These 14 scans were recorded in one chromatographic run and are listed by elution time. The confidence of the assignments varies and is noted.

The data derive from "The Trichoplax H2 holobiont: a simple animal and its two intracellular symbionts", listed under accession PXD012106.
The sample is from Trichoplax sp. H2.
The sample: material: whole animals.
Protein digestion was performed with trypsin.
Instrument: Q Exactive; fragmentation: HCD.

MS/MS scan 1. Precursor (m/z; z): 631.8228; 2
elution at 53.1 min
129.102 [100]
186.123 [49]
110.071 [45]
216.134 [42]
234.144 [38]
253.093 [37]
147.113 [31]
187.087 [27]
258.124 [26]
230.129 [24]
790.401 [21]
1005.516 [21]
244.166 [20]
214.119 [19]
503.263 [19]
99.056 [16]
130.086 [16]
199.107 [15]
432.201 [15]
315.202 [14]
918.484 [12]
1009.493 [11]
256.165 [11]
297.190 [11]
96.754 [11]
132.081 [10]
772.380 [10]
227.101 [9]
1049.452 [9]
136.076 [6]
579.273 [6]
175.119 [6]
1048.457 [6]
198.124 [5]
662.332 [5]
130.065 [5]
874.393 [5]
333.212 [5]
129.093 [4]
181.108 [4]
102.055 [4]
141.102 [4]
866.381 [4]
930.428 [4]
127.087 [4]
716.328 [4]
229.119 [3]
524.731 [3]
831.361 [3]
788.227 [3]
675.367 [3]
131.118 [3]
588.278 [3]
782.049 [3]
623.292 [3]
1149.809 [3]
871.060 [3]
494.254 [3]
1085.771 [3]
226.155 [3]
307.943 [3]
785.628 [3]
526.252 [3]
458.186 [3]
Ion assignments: nothing assigned
Best candidate: no confident match

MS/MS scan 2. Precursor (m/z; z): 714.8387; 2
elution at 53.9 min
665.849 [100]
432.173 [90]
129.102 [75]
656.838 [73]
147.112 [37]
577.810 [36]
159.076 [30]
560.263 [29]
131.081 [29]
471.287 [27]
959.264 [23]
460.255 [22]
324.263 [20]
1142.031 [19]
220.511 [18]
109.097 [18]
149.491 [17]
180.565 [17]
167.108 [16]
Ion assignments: nothing assigned
Best candidate: no reliable match

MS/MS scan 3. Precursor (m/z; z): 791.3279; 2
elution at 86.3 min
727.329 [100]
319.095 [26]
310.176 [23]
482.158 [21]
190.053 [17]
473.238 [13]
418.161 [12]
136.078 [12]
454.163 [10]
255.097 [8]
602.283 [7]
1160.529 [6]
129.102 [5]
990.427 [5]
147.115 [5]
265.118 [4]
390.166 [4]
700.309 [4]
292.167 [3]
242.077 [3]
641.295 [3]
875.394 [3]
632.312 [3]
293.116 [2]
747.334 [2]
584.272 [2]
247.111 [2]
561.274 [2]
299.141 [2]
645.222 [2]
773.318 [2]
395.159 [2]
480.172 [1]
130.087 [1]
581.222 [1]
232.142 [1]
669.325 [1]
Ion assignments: nothing assigned
Best candidate: not identified

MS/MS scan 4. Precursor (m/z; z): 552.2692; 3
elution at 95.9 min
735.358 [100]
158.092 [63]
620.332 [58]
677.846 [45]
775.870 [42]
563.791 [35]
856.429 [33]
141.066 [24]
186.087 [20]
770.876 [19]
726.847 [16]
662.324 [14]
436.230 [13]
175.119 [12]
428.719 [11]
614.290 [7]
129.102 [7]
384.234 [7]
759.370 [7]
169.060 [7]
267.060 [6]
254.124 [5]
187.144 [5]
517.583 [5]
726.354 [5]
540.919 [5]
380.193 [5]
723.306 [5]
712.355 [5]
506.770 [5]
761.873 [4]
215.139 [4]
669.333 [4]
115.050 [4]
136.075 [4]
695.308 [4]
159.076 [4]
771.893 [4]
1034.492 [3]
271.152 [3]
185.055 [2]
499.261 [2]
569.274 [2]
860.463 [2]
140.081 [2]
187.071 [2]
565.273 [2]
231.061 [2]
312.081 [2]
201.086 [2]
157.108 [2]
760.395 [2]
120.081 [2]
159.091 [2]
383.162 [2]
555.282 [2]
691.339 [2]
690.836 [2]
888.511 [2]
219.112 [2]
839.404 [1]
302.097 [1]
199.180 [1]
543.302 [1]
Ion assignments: nothing assigned
Best candidate: none found

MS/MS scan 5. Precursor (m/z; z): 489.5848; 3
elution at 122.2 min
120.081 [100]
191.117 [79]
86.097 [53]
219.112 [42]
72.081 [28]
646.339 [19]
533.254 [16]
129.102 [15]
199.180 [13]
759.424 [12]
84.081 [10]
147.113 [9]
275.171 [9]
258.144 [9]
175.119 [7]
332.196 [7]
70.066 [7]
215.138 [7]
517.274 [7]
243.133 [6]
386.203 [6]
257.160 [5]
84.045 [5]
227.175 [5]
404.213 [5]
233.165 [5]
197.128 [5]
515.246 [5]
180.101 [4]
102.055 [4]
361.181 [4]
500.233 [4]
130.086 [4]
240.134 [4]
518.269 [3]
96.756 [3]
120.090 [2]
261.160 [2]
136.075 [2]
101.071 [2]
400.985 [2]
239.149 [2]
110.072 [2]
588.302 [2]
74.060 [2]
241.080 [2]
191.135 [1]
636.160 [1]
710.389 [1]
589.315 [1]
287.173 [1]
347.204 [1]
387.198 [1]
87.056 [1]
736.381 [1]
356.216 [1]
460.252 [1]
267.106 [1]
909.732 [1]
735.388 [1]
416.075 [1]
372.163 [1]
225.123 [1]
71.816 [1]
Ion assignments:
147.113  y1 +K
74.060  y1++
275.171  y3 +GA
404.213  y4 +E
533.254  y5 +E
646.339  y6 +L
180.101  b3++ +TEK
129.102  y1-H2O
130.086  y1-NH3
257.160  y3-H2O
258.144  y3-NH3
386.203  y4-H2O
515.246  y5-H2O
215.138  int LE-CO
225.123  int LE-H2O
243.133  int LE
72.081  immonium V
84.045  immonium E-H2O
84.081  immonium K-NH3
86.097  immonium L/I
102.055  immonium E
120.081  immonium F
Best candidate: TEKDFTVLEEGAK
Match probability: 0.85
Cleavages seen: 6 of 12
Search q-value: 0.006
Residues the ladder does not order: T1-K3, D4-V7, G11-A12

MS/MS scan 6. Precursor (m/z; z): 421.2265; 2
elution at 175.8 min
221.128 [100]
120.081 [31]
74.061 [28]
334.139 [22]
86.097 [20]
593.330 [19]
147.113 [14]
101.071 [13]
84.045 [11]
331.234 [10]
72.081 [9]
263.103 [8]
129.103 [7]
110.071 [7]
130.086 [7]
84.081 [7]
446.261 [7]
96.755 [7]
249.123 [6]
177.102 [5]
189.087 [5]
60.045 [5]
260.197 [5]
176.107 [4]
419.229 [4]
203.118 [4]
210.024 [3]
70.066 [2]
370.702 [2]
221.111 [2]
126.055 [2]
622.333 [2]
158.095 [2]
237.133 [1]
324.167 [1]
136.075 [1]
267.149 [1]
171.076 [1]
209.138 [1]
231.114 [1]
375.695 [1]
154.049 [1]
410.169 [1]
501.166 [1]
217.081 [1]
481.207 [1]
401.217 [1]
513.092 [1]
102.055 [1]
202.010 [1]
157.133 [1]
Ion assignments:
147.113  y1 +K
260.197  y2 +I
331.234  y3 +A
446.261  y4 +D
593.330  y5 +F
370.702  y6++ +F
249.123  b2 +TF
129.103  y1-H2O
130.086  y1-NH3
231.114  b2-H2O
74.061  a1
221.128  a2
263.103  int FD
334.139  int FDA
410.169  int FFD
481.207  int FFDA
84.081  immonium K-NH3
86.097  immonium L/I
120.081  immonium F
Best candidate: TFFDAIK
Match probability: 0.95
Cleavages seen: 6 of 6
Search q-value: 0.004
Residues the ladder does not order: none

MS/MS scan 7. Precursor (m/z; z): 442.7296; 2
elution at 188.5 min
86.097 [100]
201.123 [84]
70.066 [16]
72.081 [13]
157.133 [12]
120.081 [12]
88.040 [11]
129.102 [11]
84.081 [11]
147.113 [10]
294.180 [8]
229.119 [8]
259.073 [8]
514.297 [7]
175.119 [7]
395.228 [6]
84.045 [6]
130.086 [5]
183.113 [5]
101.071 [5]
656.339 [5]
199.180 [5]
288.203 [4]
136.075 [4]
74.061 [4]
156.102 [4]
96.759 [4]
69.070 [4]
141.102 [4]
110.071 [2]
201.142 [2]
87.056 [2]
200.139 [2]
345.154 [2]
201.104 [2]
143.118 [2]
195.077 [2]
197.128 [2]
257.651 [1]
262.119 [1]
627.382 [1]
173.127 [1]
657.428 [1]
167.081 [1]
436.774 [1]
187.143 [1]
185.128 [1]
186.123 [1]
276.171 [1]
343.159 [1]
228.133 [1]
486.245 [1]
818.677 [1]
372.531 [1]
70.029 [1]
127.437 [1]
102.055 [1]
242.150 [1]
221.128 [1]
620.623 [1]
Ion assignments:
147.113  y1 +K
294.180  y2 +F
395.228  y3 +T
656.339  y5 +NF
229.119  b2 +DI
343.159  b3 +N
129.102  y1-H2O
130.086  y1-NH3
276.171  y2-H2O
88.040  a1
201.123  a2
200.139  int IN-CO
228.133  int IN
262.119  int NF
74.061  immonium T
84.081  immonium K-NH3
86.097  immonium L/I
87.056  immonium N
120.081  immonium F
Best candidate: DINFTFK
Match probability: 0.50

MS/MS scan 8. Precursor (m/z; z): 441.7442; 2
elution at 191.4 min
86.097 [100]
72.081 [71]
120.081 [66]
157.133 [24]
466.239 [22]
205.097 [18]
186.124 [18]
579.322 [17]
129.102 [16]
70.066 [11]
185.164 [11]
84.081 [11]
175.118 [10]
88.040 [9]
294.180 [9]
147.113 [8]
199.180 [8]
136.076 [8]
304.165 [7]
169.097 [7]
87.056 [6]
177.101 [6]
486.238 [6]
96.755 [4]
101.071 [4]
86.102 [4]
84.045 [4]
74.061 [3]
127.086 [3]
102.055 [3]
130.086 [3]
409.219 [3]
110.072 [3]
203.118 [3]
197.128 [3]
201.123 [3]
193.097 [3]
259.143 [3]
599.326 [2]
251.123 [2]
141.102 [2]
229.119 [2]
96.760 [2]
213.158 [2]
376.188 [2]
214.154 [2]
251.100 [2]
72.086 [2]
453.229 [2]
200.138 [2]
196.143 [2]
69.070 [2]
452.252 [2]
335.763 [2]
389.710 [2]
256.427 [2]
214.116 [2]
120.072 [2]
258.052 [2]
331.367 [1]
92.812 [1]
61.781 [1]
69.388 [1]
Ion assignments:
175.118  y1 +R
409.219  y3 +FS
466.239  y4 +G
579.322  y5 +L
205.097  b2 +FG
304.165  b3 +V
177.101  a2
185.164  int VL-CO
213.158  int VL
72.081  immonium V
86.097  immonium L/I
120.081  immonium F
Best candidate: FGVLGFSR
Match probability: 0.55

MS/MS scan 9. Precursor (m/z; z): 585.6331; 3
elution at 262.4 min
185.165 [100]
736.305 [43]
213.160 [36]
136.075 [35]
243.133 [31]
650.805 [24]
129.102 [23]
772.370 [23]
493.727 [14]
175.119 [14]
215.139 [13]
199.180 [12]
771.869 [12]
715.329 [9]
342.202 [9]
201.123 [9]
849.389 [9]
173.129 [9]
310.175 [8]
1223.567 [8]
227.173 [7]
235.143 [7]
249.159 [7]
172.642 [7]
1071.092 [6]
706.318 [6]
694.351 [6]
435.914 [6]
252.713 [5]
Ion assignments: nothing assigned
Best candidate: unassigned

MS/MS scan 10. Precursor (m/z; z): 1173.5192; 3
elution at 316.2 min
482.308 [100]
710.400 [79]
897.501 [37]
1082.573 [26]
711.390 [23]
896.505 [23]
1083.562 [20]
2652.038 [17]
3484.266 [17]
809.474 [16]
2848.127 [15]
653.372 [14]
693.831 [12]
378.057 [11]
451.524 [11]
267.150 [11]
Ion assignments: nothing assigned
Best candidate: unassigned

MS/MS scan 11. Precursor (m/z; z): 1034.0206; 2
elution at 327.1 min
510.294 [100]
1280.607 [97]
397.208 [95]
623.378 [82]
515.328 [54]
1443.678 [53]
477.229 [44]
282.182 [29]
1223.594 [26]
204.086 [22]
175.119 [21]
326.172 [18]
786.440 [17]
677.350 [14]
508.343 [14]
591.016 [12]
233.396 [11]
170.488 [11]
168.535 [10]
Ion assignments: nothing assigned
Best candidate: unassigned

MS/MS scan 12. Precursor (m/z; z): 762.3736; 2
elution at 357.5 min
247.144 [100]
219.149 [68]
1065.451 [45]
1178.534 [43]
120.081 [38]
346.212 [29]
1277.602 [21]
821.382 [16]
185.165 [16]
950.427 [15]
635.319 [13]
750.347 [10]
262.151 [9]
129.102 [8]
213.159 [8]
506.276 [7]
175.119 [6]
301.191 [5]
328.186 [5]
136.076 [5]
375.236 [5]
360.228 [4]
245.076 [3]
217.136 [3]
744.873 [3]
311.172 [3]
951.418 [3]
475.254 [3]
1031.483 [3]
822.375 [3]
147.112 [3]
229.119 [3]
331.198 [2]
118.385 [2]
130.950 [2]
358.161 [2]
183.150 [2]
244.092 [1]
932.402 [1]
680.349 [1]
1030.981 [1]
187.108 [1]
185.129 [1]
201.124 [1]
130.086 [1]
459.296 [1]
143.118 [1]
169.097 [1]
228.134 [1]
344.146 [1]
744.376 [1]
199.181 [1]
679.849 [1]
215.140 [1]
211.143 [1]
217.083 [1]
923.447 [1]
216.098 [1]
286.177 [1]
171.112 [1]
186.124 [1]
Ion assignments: nothing assigned
Best candidate: no reliable match

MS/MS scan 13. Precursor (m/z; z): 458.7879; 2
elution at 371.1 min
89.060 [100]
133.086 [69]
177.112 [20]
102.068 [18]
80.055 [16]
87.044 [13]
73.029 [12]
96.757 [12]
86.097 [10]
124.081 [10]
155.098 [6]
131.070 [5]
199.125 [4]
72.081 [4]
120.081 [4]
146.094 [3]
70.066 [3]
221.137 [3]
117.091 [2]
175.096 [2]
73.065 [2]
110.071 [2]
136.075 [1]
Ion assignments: nothing assigned
Best candidate: no reliable match

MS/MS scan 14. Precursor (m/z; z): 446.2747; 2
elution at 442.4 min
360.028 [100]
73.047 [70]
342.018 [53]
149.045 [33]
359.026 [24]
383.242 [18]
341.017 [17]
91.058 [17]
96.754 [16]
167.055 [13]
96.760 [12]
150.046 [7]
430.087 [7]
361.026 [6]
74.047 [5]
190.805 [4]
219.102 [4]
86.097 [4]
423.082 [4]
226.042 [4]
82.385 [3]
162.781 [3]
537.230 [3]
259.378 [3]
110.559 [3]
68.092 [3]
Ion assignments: nothing assigned
Best candidate: unknown